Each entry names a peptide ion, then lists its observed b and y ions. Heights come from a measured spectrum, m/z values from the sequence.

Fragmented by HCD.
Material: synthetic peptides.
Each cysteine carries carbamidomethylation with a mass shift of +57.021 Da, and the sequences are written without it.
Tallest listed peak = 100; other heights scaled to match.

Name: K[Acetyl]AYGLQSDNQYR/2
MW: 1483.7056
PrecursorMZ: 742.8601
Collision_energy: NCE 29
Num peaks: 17
175.119 4 y1
242.150 60 b2
338.182 3 y2
405.213 39 b3
462.235 12 b4
466.241 2 y3
575.319 9 b5
580.284 19 y4
622.289 14 y10^2
695.311 9 y5
782.343 56 y6
905.436 3 b8
910.401 66 y7
1023.485 24 y8
1080.507 81 y9
1243.570 100 y10
1314.607 23 y11

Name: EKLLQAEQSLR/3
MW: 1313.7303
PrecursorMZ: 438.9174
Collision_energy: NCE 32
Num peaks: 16
175.119 38 y1
188.121 1 y3^2
252.150 2 y4^2
258.145 9 b2
288.203 14 y2
371.229 14 b3
375.235 64 y3
484.313 7 b4
503.294 100 y4
593.351 1 y10^2
612.372 3 b5
632.336 42 y5
683.409 5 b6
703.373 46 y6
812.451 1 b7
831.432 2 y7

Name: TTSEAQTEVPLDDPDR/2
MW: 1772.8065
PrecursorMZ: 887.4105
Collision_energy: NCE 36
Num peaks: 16
175.119 20 y1
203.103 8 b2
387.199 100 y3
419.177 4 b4
490.214 3 b5
502.226 19 y4
617.253 4 y5
618.273 1 b6
730.337 3 y6
827.389 69 y7
926.458 19 y8
1055.500 13 y9
1156.548 21 y10
1157.568 9 b11
1284.607 6 y11
1355.644 7 y12

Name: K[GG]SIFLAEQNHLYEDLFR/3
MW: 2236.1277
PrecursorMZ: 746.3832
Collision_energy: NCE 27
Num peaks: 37
175.119 7 y1
322.187 2 y2
330.177 23 b2
435.271 20 y3
443.261 35 b3
546.777 7 y8^2
550.298 7 y4
573.301 2 b9^2
590.330 10 b4
603.799 4 y9^2
641.831 8 b10^2
667.828 7 y10^2
679.341 9 y5
698.373 7 b11^2
703.414 11 b5
732.349 15 y11^2
767.868 51 y12^2
774.451 5 b6
779.904 2 b12^2
824.410 49 y13^2
842.404 36 y6
844.426 3 b13^2
897.944 100 y14^2
901.939 5 b14^2
903.493 4 b7
954.486 83 y15^2
955.488 63 y7
958.481 1 b15^2
998.002 42 y16^2
1031.552 2 b8
1032.015 1 b16^2
1092.547 8 y8
1145.595 3 b9
1206.590 6 y9
1334.649 3 y10
1463.691 3 y11
1534.729 2 y12

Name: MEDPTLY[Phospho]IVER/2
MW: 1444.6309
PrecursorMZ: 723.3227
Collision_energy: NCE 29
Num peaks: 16
175.119 14 y1
261.090 24 b2
304.162 6 y2
376.117 30 b3
403.230 4 y3
487.241 3 y7^2
516.314 7 y4
535.768 100 y8^2
574.218 2 b5
593.281 17 y9^2
759.344 40 y5
872.428 25 y6
973.475 25 y7
1070.528 74 y8
1185.555 38 y9
1314.598 3 y10

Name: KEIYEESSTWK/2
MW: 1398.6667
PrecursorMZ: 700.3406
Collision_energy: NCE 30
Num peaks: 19
147.113 26 y1
258.145 20 b2
333.192 31 y2
371.229 34 b3
434.240 11 y3
521.272 12 y4
534.292 12 b4
608.304 25 y5
663.335 8 b5
737.346 28 y6
792.377 9 b6
866.389 45 y7
879.409 6 b7
966.441 4 b8
1029.452 100 y8
1067.489 18 b9
1142.536 96 y9
1253.568 16 b10
1271.579 63 y10

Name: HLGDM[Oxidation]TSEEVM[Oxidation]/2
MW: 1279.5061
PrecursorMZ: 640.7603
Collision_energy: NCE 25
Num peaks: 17
166.053 100 y1
251.150 2 b2
265.122 37 y2
394.164 3 y3
423.199 2 b4
444.182 2 b8^2
508.703 11 b9^2
523.207 1 y4
558.237 4 b10^2
570.234 4 b5
610.239 1 y5
671.282 8 b6
711.287 1 y6
758.314 7 b7
887.356 17 b8
1016.399 57 b9
1115.467 68 b10

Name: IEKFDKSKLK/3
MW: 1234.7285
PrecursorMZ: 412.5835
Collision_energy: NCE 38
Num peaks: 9
147.113 100 y1
260.197 66 y2
388.292 27 y3
433.261 13 y7^2
475.324 56 y4
497.308 16 y8^2
603.419 38 y5
718.446 47 y6
865.514 68 y7

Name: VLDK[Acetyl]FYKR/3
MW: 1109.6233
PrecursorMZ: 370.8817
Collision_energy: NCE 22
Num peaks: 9
175.119 2 y1
213.160 4 b2
303.214 1 y2
392.229 12 y5^2
449.743 81 y6^2
466.277 3 y3
506.285 100 y7^2
613.346 6 y4
783.451 1 y5

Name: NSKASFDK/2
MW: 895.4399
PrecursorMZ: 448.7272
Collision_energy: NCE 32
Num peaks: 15
147.113 34 y1
202.082 11 b2
262.140 26 y2
330.177 3 b3
348.190 12 y6^2
391.706 42 y7^2
401.214 9 b4
409.208 12 y3
488.246 4 b5
496.240 30 y4
567.277 100 y5
635.315 2 b6
695.372 45 y6
750.342 8 b7
782.404 34 y7